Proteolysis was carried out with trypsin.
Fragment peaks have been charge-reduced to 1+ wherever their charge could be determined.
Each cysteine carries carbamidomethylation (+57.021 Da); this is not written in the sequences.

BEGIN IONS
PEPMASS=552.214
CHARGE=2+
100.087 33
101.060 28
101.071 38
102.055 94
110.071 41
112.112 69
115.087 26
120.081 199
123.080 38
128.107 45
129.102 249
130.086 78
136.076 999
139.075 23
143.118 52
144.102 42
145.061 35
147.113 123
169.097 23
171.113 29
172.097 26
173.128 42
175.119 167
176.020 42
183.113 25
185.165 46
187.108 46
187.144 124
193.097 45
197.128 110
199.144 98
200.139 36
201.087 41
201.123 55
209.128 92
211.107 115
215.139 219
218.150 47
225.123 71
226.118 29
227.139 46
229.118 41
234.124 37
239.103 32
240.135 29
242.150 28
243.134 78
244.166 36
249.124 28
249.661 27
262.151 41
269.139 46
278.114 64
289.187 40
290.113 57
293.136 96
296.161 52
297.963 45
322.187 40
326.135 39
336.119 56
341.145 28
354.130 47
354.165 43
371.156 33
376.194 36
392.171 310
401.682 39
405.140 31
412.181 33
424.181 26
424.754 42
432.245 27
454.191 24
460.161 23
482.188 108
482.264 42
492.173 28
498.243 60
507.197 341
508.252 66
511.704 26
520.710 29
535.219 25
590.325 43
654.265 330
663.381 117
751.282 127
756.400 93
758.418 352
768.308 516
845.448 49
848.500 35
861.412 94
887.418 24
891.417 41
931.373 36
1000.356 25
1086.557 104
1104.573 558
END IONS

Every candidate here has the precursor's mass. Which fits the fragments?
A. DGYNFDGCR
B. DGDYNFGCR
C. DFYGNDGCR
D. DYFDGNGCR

DGYNFDGCR, option A. Matching b and y ions: 7 for A, 3 for B, 3 for C and 2 for D.

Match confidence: high
Identified fragments:
| m/z | ion |
|---|---|
| 175.119 | y1 |
| 392.171 | y3 |
| 507.197 | y4 |
| 654.265 | y5 |
| 768.308 | y6 |
| 931.373 | y7 |
| 336.119 | b3 |
| 145.061 | a2 |
| 120.081 | imm. F |
| 136.076 | imm. Y |